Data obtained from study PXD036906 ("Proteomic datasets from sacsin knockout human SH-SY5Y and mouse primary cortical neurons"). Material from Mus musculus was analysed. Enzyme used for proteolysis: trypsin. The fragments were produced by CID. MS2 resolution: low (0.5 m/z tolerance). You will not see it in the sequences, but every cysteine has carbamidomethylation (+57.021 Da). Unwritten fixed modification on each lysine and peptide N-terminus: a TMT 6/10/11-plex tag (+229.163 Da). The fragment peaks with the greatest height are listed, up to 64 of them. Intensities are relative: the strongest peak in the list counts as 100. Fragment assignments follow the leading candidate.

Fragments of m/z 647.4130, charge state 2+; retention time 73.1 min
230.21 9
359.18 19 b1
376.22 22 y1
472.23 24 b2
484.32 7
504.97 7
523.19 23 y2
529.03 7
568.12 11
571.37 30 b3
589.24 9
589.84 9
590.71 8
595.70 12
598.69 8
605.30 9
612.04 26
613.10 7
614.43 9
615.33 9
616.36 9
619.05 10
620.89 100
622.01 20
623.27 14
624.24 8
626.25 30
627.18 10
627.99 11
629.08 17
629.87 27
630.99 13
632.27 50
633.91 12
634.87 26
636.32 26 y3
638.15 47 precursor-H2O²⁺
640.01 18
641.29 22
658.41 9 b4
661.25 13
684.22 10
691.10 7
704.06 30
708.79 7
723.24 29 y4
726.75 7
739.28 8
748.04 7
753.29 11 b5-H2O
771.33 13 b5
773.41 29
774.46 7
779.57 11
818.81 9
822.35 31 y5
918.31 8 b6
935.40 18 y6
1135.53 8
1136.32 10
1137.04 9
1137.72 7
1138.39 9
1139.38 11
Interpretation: EIVSIFK, very strong, 99%
Formula: C56[13C]8H106N10[15N]2O15
Calculated monoisotopic mass: 1292.8110 Da
Mass error: +0.4 ppm
Cleavages seen: 6 of 6
Protein match: GPI ethanolamine phosphate transferase 1 (Pign, Q9R1S3)
Organism: Mus musculus